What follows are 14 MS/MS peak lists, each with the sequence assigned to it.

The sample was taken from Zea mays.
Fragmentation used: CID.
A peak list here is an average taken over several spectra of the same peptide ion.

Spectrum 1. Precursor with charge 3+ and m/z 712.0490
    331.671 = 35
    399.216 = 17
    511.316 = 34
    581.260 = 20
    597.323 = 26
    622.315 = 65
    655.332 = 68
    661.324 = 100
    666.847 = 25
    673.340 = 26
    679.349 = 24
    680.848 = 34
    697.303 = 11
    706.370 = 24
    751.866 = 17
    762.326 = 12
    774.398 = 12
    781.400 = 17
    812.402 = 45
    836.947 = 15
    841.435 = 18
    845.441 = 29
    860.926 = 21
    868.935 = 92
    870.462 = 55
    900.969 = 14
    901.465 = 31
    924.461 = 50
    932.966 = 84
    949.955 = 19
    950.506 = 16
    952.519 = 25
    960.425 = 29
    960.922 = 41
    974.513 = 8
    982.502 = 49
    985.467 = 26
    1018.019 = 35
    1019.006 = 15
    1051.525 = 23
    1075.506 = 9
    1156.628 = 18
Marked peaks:
* 661.324 = y5
* 774.398 = y6
* 845.441 = y7
* 1156.628 = y10
* 812.402 = y14(2+)
* 868.935 = y15(2+)
* 932.966 = y16(2+)
* 622.315 = y16(3+)
* 982.502 = y17(2+)
* 655.332 = y17(3+)
* 1018.019 = y18(2+)
* 511.316 = b5
* 841.435 = b8
* 680.848 = b13(2+)
* 597.323 = y5-CH4SO
* 836.947 = y15-CH4SO(2+)
* 900.969 = y16-CH4SO(2+)
* 924.461 = y16-NH3(2+)
* 950.506 = y17-CH4SO(2+)
* 706.370 = precursor-NH3(3+)
Proposed peptide: VAVQLNDTHPTLAIPELM[Oxidation]R (0.99)
Calculated monoisotopic mass: 2133.1252 Da; Bond coverage: 10 of 18

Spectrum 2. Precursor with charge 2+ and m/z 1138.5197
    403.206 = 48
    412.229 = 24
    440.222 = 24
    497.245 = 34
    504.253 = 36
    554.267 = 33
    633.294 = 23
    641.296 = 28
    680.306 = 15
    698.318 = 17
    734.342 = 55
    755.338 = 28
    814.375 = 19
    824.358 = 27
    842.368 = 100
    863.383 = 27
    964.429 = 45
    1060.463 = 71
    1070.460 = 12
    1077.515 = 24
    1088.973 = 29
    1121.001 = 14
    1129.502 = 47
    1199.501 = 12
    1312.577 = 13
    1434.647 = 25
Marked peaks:
* 403.206 = y3
* 504.253 = y4
* 633.294 = y5
* 734.342 = y6
* 863.383 = y7
* 964.429 = y8
* 1077.515 = y9
* 1434.647 = y12
* 1060.463 = y20(2+)
* 1088.973 = y21(2+)
* 440.222 = b4
* 497.245 = b5
* 554.267 = b6
* 641.296 = b7
* 698.318 = b8
* 755.338 = b9
* 842.368 = b10
* 1070.460 = b12
* 1199.501 = b13
* 1312.577 = b14
* 680.306 = b8-H2O
* 824.358 = b10-H2O
* 412.229 = a4
* 814.375 = a10
* 1129.502 = precursor-H2O(2+)
Proposed peptide: VGPWGGSGGSPMELTETETPMR (0.99)
Calculated monoisotopic mass: 2275.0249 Da; Bond coverage: 17 of 21

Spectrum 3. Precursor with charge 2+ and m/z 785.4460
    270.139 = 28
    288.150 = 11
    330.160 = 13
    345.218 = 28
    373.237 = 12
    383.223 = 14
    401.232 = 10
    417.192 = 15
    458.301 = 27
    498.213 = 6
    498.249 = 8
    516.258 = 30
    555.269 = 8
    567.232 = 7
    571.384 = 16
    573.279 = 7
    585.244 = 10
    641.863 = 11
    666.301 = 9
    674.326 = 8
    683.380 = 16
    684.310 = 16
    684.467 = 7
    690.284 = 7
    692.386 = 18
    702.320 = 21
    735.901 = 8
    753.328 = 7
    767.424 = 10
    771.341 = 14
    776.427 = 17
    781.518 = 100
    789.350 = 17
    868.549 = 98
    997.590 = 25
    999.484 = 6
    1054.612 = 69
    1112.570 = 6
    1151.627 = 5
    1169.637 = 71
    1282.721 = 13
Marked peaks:
* 345.218 = y3
* 458.301 = y4
* 571.384 = y5
* 684.467 = y6
* 781.518 = y7
* 868.549 = y8
* 997.590 = y9
* 1054.612 = y10
* 1169.637 = y11
* 1282.721 = y12
* 641.863 = y12(2+)
* 692.386 = y13(2+)
* 735.901 = y14(2+)
* 288.150 = b3
* 401.232 = b4
* 516.258 = b5
* 573.279 = b6
* 702.320 = b7
* 789.350 = b8
* 999.484 = b10
* 1112.570 = b11
* 1151.627 = y11-H2O
* 683.380 = y13-H2O(2+)
* 270.139 = b3-H2O
* 383.223 = b4-H2O
* 498.249 = b5-H2O
* 555.269 = b6-H2O
* 684.310 = b7-H2O
* 771.341 = b8-H2O
* 373.237 = a4
* 674.326 = a7
* 776.427 = precursor-H2O(2+)
* 330.160 = internal TLD
* 417.192 = internal STLD
Proposed peptide: VSTLDGESPLLIVAR (0.99)
Calculated monoisotopic mass: 1568.8774 Da; Bond coverage: 12 of 14

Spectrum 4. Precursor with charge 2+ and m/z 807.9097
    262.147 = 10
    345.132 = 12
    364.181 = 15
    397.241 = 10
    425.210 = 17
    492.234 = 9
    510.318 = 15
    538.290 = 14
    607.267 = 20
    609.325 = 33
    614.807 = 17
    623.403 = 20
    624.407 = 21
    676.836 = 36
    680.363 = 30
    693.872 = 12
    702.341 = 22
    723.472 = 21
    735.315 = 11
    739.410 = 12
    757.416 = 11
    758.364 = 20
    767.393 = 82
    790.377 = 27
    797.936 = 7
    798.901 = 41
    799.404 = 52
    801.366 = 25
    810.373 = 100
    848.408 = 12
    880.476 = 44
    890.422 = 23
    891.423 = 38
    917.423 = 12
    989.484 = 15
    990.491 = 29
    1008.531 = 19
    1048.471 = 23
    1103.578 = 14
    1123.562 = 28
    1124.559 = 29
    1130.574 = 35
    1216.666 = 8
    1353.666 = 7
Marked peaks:
* 262.147 = y2
* 425.210 = y3
* 538.290 = y4
* 609.325 = y5
* 680.363 = y6
* 767.393 = y7
* 880.476 = y8
* 1008.531 = y9
* 1123.562 = y10
* 676.836 = y12(2+)
* 758.364 = y13(2+)
* 364.181 = b3
* 492.234 = b4
* 607.267 = b5
* 735.315 = b6
* 848.408 = b7
* 1353.666 = b12
* 917.423 = b8-H2O
* 798.901 = precursor-H2O(2+)
* 345.132 = internal TQD
* 799.404 = precursor-H2O(2+) M+1
* 1124.559 = y10 M+1
Proposed peptide: VYTQDQLSAALYSR (0.99)
Calculated monoisotopic mass: 1613.8049 Da; Bond coverage: 12 of 13

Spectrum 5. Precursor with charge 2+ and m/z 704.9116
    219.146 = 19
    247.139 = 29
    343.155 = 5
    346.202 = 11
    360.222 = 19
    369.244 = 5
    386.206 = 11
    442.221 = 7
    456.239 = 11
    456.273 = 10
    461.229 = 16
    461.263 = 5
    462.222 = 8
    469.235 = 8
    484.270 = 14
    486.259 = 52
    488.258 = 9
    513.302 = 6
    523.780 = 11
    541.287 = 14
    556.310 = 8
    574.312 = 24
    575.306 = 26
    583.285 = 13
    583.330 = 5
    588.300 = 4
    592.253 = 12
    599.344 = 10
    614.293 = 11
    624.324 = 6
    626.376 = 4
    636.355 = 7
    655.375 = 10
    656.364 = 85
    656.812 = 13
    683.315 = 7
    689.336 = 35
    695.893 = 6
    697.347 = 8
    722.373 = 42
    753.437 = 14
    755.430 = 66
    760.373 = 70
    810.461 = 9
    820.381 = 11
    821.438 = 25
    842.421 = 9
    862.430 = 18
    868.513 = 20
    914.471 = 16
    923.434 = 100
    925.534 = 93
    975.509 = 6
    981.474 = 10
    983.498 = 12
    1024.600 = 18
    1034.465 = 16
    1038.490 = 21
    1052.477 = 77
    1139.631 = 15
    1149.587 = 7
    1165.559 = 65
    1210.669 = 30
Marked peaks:
* 486.259 = y5
* 599.344 = y6
* 656.364 = y7
* 755.430 = y8
* 868.513 = y9
* 925.534 = y10
* 1024.600 = y11
* 1139.631 = y12
* 1210.669 = y13
* 655.375 = y14(2+)
* 484.270 = b5
* 541.287 = b6
* 753.437 = b8
* 810.461 = b9
* 469.235 = y5-NH3
* 636.355 = b7-H2O
* 456.273 = a5
* 513.302 = a6
* 695.893 = precursor-H2O(2+)
* 343.155 = internal ADVG
* 369.244 = internal VGLV
Proposed peptide: VVADVGLVGLPNAGK (0.99)
Calculated monoisotopic mass: 1407.8086 Da; Bond coverage: 10 of 14

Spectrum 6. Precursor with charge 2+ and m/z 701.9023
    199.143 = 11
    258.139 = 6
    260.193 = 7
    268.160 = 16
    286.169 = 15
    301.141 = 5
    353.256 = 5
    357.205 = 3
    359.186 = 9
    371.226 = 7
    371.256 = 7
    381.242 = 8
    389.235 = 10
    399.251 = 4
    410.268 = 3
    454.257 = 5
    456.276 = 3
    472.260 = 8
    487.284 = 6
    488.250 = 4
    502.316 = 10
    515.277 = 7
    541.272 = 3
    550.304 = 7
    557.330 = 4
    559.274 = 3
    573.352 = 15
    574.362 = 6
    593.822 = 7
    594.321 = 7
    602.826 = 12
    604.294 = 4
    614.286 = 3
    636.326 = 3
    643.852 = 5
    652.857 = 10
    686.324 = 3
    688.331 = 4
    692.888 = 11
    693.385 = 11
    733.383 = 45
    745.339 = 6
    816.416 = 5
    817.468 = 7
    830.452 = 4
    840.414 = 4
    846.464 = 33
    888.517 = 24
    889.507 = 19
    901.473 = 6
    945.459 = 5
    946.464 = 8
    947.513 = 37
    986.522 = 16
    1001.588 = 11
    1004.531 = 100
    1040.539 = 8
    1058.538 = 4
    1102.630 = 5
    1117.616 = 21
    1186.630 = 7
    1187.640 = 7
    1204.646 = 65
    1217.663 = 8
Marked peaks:
* 260.193 = y2
* 389.235 = y3
* 502.316 = y4
* 573.352 = y5
* 733.383 = y6
* 846.464 = y7
* 947.513 = y8
* 1004.531 = y9
* 1117.616 = y10
* 1204.646 = y11
* 602.826 = y11(2+)
* 199.143 = b2
* 399.251 = b4
* 456.276 = b5
* 901.473 = b9
* 371.226 = y3-H2O
* 986.522 = y9-H2O
* 550.304 = y10-H2O(2+)
* 1186.630 = y11-H2O
* 593.822 = y11-H2O(2+)
* 643.852 = y12-NH3(2+)
* 268.160 = b3-H2O
* 381.242 = b4-H2O
* 371.256 = a4
* 692.888 = precursor-H2O(2+)
* 693.385 = precursor-NH3(2+)
* 258.139 = internal SLG
* 357.205 = internal VSLG
* 359.186 = internal SLGT
* 574.362 = y5 M+1
* 594.321 = y11-H2O(2+) M+1
* 1187.640 = y11-H2O M+1
Proposed peptide: VVSLGTLC[Carbamidomethyl]AIELK (0.99)
Calculated monoisotopic mass: 1401.7901 Da; Bond coverage: 10 of 12

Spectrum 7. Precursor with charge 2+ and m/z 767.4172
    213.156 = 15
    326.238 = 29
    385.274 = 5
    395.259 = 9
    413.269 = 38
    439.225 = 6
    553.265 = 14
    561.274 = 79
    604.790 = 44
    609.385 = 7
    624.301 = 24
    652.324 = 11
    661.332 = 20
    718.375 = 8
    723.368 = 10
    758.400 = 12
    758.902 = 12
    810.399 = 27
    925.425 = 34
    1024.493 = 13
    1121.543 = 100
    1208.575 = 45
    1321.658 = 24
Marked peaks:
* 439.225 = y3
* 553.265 = y4
* 624.301 = y5
* 723.368 = y6
* 810.399 = y7
* 925.425 = y8
* 1024.493 = y9
* 1121.543 = y10
* 561.274 = y10(2+)
* 1208.575 = y11
* 604.790 = y11(2+)
* 1321.658 = y12
* 661.332 = y12(2+)
* 213.156 = b2
* 326.238 = b3
* 413.269 = b4
* 609.385 = b6
* 652.324 = y12-H2O(2+)
* 395.259 = b4-H2O
* 385.274 = a4
* 758.400 = precursor-H2O(2+)
* 758.902 = precursor-H2O(2+) M+1
Proposed peptide: VILSPVDSVANTYR (0.99)
Calculated monoisotopic mass: 1532.8199 Da; Bond coverage: 10 of 13

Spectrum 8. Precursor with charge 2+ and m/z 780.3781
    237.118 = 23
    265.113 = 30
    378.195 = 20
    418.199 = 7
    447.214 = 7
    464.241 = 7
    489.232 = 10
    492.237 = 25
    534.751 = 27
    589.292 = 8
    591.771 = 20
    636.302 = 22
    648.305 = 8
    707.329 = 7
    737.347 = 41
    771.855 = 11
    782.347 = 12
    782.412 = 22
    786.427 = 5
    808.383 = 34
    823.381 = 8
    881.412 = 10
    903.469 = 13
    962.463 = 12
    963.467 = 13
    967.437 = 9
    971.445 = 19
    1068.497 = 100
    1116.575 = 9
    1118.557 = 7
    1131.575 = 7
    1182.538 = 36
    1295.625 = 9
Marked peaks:
* 418.199 = y4
* 489.232 = y5
* 636.302 = y6
* 737.347 = y7
* 808.383 = y8
* 971.445 = y9
* 1068.497 = y10
* 534.751 = y10(2+)
* 1182.538 = y11
* 591.771 = y11(2+)
* 1295.625 = y12
* 648.305 = y12(2+)
* 265.113 = b2
* 378.195 = b3
* 492.237 = b4
* 589.292 = b5
* 823.381 = b7
* 237.118 = a2
* 464.241 = a4
* 771.855 = precursor-NH3(2+)
Proposed peptide: TYINPYATFADAGR (0.99)
Calculated monoisotopic mass: 1558.7416 Da; Bond coverage: 9 of 13

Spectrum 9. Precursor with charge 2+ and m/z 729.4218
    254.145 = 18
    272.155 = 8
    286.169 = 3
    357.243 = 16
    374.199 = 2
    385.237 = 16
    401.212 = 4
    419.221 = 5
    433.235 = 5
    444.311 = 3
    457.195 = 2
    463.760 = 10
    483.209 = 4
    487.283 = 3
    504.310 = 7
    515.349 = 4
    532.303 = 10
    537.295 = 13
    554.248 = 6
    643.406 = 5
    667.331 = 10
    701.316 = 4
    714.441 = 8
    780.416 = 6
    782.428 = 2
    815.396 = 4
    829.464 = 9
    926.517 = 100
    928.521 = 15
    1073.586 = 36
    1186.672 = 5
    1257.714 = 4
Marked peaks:
* 444.311 = y4
* 515.349 = y5
* 643.406 = y7
* 714.441 = y8
* 829.464 = y9
* 926.517 = y10
* 463.760 = y10(2+)
* 1073.586 = y11
* 537.295 = y11(2+)
* 1186.672 = y12
* 1257.714 = y13
* 272.155 = b3
* 385.237 = b4
* 532.303 = b5
* 254.145 = b3-H2O
* 357.243 = a4
* 504.310 = a5
* 286.169 = internal TAI
* 433.235 = internal TAIF
* 483.209 = internal PDAGAA
Proposed peptide: VTAIFPDAGAAALLK (0.99)
Calculated monoisotopic mass: 1456.8290 Da; Bond coverage: 9 of 14

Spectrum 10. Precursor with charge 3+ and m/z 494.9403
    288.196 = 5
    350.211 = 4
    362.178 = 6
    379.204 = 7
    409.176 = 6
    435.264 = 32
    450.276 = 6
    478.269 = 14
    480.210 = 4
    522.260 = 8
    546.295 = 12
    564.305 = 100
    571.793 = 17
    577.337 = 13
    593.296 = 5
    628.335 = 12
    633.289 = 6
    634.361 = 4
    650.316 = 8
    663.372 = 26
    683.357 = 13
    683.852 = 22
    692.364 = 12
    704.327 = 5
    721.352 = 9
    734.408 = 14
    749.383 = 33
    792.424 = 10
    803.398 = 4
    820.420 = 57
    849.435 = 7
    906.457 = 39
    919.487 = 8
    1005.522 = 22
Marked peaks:
* 288.196 = y2
* 435.264 = y3
* 564.305 = y4
* 663.372 = y5
* 734.408 = y6
* 849.435 = y7
* 906.457 = y8
* 1005.522 = y9
* 571.793 = y10(2+)
* 628.335 = y11(2+)
* 692.364 = y12(2+)
* 478.269 = b4
* 577.337 = b5
* 634.361 = b6
* 749.383 = b7
* 820.420 = b8
* 919.487 = b9
* 546.295 = y4-H2O
* 683.357 = y12-H2O(2+)
* 683.852 = y12-NH3(2+)
* 803.398 = b8-NH3
* 450.276 = a4
* 792.424 = a8
* 350.211 = internal LHV
* 379.204 = internal QLH
* 409.176 = internal HVGD
Proposed peptide: VQLHVGDAVEFLR (0.99)
Calculated monoisotopic mass: 1481.7991 Da; Bond coverage: 11 of 12

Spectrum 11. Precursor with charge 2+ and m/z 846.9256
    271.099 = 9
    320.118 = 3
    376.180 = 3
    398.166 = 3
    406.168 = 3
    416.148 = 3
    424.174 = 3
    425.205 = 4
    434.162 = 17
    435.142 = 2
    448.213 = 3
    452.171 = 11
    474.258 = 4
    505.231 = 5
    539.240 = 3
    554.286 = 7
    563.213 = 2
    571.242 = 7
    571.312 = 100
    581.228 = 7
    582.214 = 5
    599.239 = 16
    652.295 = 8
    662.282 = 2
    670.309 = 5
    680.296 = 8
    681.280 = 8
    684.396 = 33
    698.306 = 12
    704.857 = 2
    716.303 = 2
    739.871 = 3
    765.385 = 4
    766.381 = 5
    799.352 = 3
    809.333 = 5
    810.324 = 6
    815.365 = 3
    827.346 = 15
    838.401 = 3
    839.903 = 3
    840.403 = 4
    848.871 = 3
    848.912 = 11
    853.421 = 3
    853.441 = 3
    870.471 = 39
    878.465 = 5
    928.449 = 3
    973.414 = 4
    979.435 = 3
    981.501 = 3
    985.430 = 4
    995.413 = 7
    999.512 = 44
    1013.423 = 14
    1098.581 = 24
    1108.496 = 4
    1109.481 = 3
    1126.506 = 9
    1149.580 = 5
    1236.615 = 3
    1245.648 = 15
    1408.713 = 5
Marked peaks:
* 448.213 = y4
* 505.231 = y5
* 652.295 = y6
* 765.385 = y7
* 878.465 = y8
* 1149.580 = y11
* 1236.615 = y12
* 739.871 = y14(2+)
* 716.303 = b7
* 815.365 = b8
* 928.449 = b9
* 1245.648 = b12
* 698.306 = b7-H2O
* 838.401 = precursor-NH3(2+)
Proposed peptide: VDLESGDVLIFGGESR (0.90)
Calculated monoisotopic mass: 1691.8366 Da; Bond coverage: 9 of 15

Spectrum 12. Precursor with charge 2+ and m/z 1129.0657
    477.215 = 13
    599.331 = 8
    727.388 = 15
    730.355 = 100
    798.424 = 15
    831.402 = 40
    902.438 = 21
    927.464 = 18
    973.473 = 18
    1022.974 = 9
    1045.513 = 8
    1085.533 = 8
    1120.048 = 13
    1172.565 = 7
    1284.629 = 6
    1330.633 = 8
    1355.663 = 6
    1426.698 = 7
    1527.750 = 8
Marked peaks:
* 477.215 = y4
* 730.355 = y7
* 831.402 = y8
* 902.438 = y9
* 973.473 = y10
* 1172.565 = y12
* 1330.633 = y14
* 1022.974 = y22(2+)
* 599.331 = b6
* 727.388 = b8
* 798.424 = b9
* 927.464 = b10
* 1085.533 = b12
* 1284.629 = b14
* 1355.663 = b15
* 1426.698 = b16
* 1527.750 = b17
* 1120.048 = precursor-H2O(2+)
Proposed peptide: VIGITDGAAEGTQAAATPGVC[Carbamidomethyl]AAR (0.90)
Calculated monoisotopic mass: 2256.1168 Da; Bond coverage: 11 of 23

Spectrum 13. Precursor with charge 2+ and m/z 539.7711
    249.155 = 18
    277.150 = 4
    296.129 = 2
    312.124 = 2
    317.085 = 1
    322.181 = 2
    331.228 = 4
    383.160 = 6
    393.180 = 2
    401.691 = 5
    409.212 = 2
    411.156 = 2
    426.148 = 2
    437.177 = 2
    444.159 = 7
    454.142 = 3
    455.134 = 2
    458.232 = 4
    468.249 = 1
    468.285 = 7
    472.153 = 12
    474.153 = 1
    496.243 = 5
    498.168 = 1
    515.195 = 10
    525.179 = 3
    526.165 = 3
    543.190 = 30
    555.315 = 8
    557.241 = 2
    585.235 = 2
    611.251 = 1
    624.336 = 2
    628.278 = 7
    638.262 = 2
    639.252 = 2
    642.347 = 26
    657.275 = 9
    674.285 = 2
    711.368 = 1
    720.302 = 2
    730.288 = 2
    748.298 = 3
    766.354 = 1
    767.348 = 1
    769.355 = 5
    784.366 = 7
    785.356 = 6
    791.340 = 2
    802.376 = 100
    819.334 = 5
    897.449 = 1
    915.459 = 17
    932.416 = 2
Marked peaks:
* 331.228 = y3
* 468.285 = y4
* 555.315 = y5
* 642.347 = y6
* 802.376 = y7
* 401.691 = y7(2+)
* 915.459 = y8
* 458.232 = y8(2+)
* 277.150 = b2
* 437.177 = b3
* 748.298 = b6
* 819.334 = b7
* 932.416 = b8
* 624.336 = y6-H2O
* 784.366 = y7-H2O
* 785.356 = y7-NH3
* 393.180 = y7-NH3(2+)
* 897.449 = y8-H2O
* 730.288 = b6-H2O
* 249.155 = a2
* 720.302 = a6
* 791.340 = a7
* 296.129 = internal SHA
* 312.124 = internal SSH
* 322.181 = internal HAI
* 383.160 = internal SSHA
* 409.212 = internal SHAI
* 472.153 = internal C[Carbamidomethyl]SSH
Proposed peptide: YIC[Carbamidomethyl]SSHAIK (0.99)
Calculated monoisotopic mass: 1077.5277 Da; Bond coverage: 8 of 8

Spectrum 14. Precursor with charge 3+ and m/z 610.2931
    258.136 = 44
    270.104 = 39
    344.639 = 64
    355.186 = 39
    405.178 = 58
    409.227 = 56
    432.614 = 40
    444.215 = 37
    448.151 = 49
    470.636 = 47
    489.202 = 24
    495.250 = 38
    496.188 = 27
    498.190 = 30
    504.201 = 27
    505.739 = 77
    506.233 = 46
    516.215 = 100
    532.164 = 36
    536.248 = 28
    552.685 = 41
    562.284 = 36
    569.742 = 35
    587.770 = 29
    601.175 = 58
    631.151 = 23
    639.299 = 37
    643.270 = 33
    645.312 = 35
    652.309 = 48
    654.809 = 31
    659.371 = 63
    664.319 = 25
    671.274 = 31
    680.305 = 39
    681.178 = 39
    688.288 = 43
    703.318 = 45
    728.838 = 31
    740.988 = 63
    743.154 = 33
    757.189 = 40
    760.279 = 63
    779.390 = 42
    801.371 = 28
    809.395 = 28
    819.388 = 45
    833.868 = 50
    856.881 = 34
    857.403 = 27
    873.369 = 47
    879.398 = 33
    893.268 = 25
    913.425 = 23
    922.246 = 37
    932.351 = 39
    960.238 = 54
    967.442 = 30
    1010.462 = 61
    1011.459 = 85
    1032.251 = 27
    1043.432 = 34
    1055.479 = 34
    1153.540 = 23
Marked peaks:
* 409.227 = y3
* 913.425 = y7
* 1010.462 = y8
* 505.739 = y8(2+)
* 562.284 = y9(2+)
* 504.201 = b5
* 819.388 = b8
* 506.233 = y4-NH3
* 654.809 = y11-NH3(2+)
* 856.881 = y15-NH3(2+)
* 688.288 = b7-H2O
* 801.371 = b8-H2O
* 258.136 = a3
Proposed peptide: VGEAM[Oxidation]TTLPENFNPHR (0.90)
Calculated monoisotopic mass: 1827.8574 Da; Bond coverage: 5 of 15